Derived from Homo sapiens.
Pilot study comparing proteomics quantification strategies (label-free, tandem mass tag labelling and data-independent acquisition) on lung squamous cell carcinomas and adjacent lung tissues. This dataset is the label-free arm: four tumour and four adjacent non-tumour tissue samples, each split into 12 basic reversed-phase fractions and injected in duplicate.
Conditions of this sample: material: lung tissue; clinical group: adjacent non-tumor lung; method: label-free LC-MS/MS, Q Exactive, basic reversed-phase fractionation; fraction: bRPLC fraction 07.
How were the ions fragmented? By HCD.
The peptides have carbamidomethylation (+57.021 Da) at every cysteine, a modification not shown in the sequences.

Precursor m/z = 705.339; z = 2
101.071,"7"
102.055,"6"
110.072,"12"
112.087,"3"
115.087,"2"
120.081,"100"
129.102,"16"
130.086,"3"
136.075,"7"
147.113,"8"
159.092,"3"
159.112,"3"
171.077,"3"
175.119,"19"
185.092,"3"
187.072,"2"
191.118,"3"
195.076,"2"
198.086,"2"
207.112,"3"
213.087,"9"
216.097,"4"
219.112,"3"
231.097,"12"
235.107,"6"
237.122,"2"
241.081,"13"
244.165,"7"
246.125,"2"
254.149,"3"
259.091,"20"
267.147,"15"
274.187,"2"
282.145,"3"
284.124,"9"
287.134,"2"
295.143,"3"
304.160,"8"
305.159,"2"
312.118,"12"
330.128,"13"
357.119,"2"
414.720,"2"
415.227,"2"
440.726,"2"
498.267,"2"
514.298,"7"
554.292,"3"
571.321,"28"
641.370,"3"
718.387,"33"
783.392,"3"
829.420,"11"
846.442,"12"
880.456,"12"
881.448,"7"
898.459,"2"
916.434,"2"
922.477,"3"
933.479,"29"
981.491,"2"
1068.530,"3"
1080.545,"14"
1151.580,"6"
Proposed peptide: EEAFSQFGPIER [very strong]
Mods: none; Formula: C63H92N16O21; Monoisotopic mass: 1408.6623 Da; Protein's organism: Homo sapiens; Neutral mass: 1408.663 Da; Order taken from the database: P9-I10
Peak identities: 120.081 [immonium F], 718.387 [y6], 933.479 [y8], 571.321 [y5], 259.091 [b2], 175.119 [y1], 1080.545 [y9], 241.081 [b2-H2O], 330.128 [b3], 231.097 [a2], 312.118 [b3-H2O], 846.442 [y7], 829.420 [y7-NH3], 304.160 [y2], 514.298 [y4], 101.071 [immonium Q], 235.107 [int. FS], 102.055 [a1], 1151.580 [y10], 216.097 [int. SQ], 554.292 [y5-NH3], 191.118 [int. AF-CO], 219.112 [int. AF], 207.112 [int. FS-CO], 112.087 [immonium R-NH3], 198.086 [int. SQ-H2O], 287.134 [y2-NH3], 414.720 [y7-H2O 2+]